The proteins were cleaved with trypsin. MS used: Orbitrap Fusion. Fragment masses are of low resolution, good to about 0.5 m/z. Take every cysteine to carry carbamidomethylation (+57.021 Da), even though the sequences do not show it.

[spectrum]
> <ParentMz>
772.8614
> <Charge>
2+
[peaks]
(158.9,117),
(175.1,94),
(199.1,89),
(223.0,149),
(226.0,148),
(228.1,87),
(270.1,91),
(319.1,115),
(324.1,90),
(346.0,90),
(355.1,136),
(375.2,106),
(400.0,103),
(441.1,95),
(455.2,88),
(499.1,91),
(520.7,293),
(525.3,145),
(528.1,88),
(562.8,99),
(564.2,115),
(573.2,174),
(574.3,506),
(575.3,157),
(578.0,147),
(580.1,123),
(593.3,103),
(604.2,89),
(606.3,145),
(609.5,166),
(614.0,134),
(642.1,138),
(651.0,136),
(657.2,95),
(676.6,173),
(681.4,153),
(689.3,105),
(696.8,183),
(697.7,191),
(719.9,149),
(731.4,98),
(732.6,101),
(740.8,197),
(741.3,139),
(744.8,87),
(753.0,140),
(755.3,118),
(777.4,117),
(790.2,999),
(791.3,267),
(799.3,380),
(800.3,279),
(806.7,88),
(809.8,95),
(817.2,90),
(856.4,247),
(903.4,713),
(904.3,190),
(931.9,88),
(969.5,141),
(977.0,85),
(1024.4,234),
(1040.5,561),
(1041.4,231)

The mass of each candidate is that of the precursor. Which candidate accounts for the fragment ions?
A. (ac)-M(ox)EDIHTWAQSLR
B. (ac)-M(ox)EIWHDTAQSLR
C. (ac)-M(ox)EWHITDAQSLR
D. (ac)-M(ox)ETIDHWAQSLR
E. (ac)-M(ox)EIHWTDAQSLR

Which one? C, (ac)-M(ox)EWHITDAQSLR. The matched b and y ions number 5 for A, 7 for B, 13 for C, 6 for D and 10 for E.

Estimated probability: 0.99
Interpreted peaks: {"Imm-W": 158.9, "y1": 175.1, "b2": 319.1, "y3": 375.2, "y5": 574.3, "y5 M+1": 575.3, "b4": 642.1, "y6": 689.3, "b5": 755.3, "y7": 790.2, "y7 M+1": 791.3, "b6": 856.4, "y8": 903.4, "y8 M+1": 904.3, "b8-H2O": 1024.4, "y9": 1040.5, "y9 M+1": 1041.4}